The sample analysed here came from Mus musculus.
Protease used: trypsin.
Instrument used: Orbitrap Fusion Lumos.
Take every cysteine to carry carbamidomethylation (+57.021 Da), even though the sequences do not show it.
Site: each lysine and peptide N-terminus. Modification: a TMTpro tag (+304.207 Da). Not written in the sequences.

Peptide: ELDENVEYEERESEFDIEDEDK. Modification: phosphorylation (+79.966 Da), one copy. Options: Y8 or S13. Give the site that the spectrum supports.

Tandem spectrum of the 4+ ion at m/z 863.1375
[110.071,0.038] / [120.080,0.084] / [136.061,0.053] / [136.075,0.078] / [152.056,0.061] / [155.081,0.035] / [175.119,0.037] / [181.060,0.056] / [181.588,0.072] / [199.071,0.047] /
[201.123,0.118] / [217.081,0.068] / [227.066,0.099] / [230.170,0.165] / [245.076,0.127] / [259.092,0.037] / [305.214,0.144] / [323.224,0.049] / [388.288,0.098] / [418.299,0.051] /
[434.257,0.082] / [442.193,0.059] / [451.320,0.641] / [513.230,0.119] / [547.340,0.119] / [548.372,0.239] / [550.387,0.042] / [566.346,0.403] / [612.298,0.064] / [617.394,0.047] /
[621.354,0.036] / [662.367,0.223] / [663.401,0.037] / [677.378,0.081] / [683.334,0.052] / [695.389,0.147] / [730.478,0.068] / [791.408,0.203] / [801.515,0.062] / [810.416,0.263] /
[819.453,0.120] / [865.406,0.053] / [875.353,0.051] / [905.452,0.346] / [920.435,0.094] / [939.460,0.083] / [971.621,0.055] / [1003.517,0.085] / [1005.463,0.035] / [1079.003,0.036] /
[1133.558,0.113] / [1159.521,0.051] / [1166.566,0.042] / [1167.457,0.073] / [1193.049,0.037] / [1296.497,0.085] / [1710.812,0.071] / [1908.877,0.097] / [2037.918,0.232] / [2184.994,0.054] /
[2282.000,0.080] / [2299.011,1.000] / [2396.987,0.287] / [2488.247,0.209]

The site of modification is S13; the peptide is ELDENVEYEERES(+79.97)EFDIEDEDK. Putting the modification on S13 matches b12 2+ at 920.435 and b11 at 1710.812; putting it on Y8 does not.

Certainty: near certain, 99%
Marked peaks: [(120.080, "Imm-F"), (136.075, "Imm-Y"), (217.081, "int. DE-CO"), (227.066, "int. DE-H2O"), (245.076, "int. DE"), (259.092, "int. EE"), (305.214, "cleaved tag"), (434.257, "b1"), (451.320, "y1"), (547.340, "b2"), (566.346, "y2"), (662.367, "b3"), (677.378, "y3-H2O"), (695.389, "y3"), (791.408, "b4"), (810.416, "y4"), (905.452, "b5"), (920.435, "b12 2+"), (939.460, "y5"), (1133.558, "b7"), (1710.812, "b11"), (1908.877, "b13-H3PO4"), (2037.918, "b14-H3PO4"), (2184.994, "b15-H3PO4")]